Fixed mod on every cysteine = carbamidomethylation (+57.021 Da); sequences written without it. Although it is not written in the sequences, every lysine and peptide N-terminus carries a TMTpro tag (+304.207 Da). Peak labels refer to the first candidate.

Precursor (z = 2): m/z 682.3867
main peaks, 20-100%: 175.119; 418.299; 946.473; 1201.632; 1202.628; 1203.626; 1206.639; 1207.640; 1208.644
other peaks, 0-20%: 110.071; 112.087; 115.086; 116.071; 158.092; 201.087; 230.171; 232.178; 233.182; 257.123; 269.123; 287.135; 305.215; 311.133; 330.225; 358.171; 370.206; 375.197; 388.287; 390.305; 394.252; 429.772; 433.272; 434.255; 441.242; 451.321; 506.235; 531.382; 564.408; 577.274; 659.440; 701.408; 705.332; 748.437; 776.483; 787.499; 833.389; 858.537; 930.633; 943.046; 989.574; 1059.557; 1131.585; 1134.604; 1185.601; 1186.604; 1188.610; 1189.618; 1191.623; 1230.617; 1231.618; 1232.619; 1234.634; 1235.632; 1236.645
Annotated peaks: [(112.087, "immonium R-NH3"), (158.092, "y1-NH3"), (175.119, "y1"), (287.135, "y2-NH3"), (305.215, "cleaved tag"), (358.171, "y3-NH3"), (370.206, "internal-LQQ"), (375.197, "y3"), (390.305, "a1"), (418.299, "b1"), (441.242, "internal-LQQA"), (506.235, "y4"), (531.382, "b2"), (577.274, "y5"), (659.440, "b3"), (705.332, "y6"), (787.499, "b4"), (833.389, "y7"), (858.537, "b5"), (946.473, "y8"), (989.574, "b6")]
Sequences that fit:
- LLQQAMAER	99%
PTMs: only the fixed ones
Calculated monoisotopic mass: 1362.7614 Da
Precursor mass error: -1.9 ppm
Share of listed intensity explained: 28%
Bond coverage: 7 of 8
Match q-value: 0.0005
Neutral mass: 1362.759 Da

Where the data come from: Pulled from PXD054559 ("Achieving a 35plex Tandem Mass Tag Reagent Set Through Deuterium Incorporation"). The biological material was derived from Homo sapiens. The digestion used trypsin. These are HCD spectra.